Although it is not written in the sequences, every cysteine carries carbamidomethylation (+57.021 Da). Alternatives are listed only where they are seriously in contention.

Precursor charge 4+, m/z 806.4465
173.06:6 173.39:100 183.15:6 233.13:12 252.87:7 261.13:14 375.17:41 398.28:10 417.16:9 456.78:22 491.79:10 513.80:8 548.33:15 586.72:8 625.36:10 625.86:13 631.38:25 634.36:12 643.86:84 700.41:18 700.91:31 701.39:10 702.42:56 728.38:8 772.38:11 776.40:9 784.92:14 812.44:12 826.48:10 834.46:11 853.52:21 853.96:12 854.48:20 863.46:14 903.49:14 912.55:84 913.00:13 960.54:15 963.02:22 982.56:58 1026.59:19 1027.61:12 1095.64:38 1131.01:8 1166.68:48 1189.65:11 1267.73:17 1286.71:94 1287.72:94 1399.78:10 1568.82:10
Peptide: IIERDLLELATEDGVGVIPYNPIAGGLLSGK, very likely
Modified residues: none | Chemical formula: C145H240N36O46 | Calculated monoisotopic mass: 3221.7547 Da | Matched intensity: 78% | Backbone bonds with an ion: 14 of 30 | Measured neutral mass: 3221.757 Da | Stretches of unproven order: I1-L7, E12-G14, G16-V17, P22-I23, G25-K31
Fragment matches: 1287.72 is b24-H2O++; 1286.71 is y13+; 643.86 is y13++; 912.55 is y10+; 982.56 is b8+; 702.42 is y8+; 1166.68 is b10+; 375.17 is int. PYN; 1095.64 is b9+; 700.91 is y14++ iso1; 631.38 is y7+; 456.78 is y10++; 853.52 is b7+; 1026.59 is y11+; 700.41 is y14++; 1267.73 is b11+; 548.33 is b9++; 960.54 is b18-NH3++; 903.49 is b17-H2O++; 784.92 is b14++; 261.13 is int. PY; 625.86 is b11-NH3++; 634.36 is b11++; 853.96 is b16-H2O++; 233.13 is int. PY-CO; 834.46 is b15++; 1189.65 is y12+; 491.79 is b8++; 1399.78 is y14+; 625.36 is b11-H2O++; 1568.82 is b14+; 776.40 is b14-NH3++; 417.16 is int. ATED; 513.80 is y11++; 173.06 is int. DG

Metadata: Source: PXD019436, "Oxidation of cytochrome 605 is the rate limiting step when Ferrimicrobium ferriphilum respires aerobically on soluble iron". Sample: Ferrimicrobium acidiphilum DSM 19497. Sample details: run type: fraction series; strain: DSM 19497; material: cells; fraction: basic reverse phase fraction 03. Enzyme used for proteolysis: trypsin. Instrument = Orbitrap Fusion; fragmentation = HCD.